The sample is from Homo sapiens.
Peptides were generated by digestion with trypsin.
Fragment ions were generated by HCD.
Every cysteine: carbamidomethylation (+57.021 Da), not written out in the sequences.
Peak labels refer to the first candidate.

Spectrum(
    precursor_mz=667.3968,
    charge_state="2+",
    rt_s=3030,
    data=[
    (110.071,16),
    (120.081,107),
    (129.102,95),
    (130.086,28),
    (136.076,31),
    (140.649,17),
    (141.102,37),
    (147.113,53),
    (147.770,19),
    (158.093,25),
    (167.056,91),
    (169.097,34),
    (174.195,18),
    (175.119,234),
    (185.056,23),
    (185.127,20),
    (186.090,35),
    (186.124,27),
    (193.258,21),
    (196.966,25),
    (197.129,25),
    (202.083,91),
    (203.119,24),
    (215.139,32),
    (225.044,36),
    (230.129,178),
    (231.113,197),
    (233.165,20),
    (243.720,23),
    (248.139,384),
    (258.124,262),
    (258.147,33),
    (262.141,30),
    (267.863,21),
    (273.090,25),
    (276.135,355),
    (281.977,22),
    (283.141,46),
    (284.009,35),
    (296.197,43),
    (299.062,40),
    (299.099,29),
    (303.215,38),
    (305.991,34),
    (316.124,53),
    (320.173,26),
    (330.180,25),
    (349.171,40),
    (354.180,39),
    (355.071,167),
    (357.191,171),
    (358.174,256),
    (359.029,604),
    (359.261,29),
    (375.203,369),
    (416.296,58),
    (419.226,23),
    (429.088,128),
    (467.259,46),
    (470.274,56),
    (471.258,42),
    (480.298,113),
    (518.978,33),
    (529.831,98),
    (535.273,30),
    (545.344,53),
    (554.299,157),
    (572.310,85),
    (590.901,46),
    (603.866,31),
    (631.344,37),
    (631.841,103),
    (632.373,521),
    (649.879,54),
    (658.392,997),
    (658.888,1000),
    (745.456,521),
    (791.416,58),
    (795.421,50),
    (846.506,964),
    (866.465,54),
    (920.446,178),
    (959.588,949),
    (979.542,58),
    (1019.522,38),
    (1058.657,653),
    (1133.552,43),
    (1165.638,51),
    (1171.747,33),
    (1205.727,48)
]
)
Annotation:
658.89: parent-NH3^2
658.39: parent-H2O^2
846.51: y7
959.59: y8
1058.66: y9
632.37: y5
745.46: y6
248.14: a2
375.20: b3
276.14: b2
258.12: b2-H2O
358.17: b3-NH3
175.12: y1
357.19: b3-H2O
480.30: y8^2
120.08: F immonium
529.83: y9^2
572.31: b5-NH3
416.30: y3
470.27: b4-H2O
545.34: y4
1205.73: y10
471.26: b4-NH3
303.22: y2
215.14: int(LT)
158.09: y1-NH3
197.13: int(LT-H2O)
Ranked matches:
1. QFVLTLSELKR: 99%
Modified residues: none; Monoisotopic mass: 1332.7765 Da; Share of listed intensity explained: 69%; Protein's organism: Homo sapiens; Neutral mass: 1332.779 Da